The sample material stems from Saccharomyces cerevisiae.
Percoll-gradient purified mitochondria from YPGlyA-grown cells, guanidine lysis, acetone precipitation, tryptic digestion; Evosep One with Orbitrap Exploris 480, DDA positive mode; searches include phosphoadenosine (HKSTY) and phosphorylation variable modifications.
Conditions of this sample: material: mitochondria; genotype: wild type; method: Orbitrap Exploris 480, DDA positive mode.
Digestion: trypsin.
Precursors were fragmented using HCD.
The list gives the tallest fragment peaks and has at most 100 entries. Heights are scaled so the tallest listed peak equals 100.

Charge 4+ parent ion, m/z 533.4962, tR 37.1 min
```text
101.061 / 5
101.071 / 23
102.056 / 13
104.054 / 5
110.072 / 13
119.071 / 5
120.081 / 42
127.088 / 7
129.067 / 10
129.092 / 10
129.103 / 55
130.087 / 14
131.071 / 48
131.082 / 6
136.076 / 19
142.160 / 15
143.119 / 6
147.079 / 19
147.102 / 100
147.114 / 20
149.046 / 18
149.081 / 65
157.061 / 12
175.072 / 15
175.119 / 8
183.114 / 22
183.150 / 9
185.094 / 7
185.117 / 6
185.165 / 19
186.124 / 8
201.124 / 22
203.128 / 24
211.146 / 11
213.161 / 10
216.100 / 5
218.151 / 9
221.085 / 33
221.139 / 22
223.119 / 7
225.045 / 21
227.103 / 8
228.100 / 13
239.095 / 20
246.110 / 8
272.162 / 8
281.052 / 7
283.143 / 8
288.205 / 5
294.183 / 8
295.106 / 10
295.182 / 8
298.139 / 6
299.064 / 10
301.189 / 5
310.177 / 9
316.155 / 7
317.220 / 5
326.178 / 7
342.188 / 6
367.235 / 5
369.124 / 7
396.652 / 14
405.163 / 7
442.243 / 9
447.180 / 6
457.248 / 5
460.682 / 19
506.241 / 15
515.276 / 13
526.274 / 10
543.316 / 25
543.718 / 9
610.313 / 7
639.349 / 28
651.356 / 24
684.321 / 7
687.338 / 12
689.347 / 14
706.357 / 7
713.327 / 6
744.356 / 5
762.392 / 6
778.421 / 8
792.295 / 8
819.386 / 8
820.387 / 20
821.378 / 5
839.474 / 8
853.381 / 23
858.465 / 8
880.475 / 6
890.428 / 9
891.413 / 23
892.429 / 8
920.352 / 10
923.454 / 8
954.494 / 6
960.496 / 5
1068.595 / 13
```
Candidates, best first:
1. HGHN(+0.98)ETDQPSFTQPLMYK 0.80
Neutral mass: 2129.956 Da
Labelled peaks: 101.07 immonium Q | 102.06 immonium E | 104.05 immonium M | 110.07 immonium H | 120.08 immonium F | 129.10 y1-H2O | 130.09 y1-NH3 | 136.08 immonium Y | 147.08 y2-NH3 2+ | 147.11 y1 | 310.18 y2 | 326.18 y5 2+ | 396.65 b7 2+ | 447.18 b4 | 460.68 b8 2+ | 543.72 b10-H2O 2+ | 651.36 y5 | 762.39 y6-NH3 | 792.30 b7 | 880.48 y7 | 891.41 y15-H2O 2+ | 920.35 b8